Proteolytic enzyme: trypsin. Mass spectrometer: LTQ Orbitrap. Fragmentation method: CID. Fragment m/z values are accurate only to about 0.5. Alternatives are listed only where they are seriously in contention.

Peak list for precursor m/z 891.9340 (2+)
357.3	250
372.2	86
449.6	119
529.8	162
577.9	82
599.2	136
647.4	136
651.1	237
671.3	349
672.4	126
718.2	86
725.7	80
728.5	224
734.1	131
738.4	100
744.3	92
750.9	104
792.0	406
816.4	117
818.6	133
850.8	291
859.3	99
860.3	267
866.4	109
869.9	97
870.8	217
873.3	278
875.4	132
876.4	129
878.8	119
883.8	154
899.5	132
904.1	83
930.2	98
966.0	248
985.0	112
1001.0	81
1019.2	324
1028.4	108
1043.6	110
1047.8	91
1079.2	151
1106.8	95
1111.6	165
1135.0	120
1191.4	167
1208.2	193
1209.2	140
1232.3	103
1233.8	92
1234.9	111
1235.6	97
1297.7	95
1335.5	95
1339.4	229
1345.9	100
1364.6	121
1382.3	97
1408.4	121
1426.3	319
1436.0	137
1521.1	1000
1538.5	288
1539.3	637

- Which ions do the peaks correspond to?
    599.2 y5
  904.1 y8 +GTF
  1019.2 y9 +D
  1235.6 y11 +SE
  1382.3 y12 +M[Oxidation]
  792.0 y14 2+ +EA
  1426.3 b13
  1539.3 b14 +L
  1408.4 b13-H2O

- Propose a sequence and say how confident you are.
  1) SIEAM[Oxidation]SEDGTFELLPK [0.99]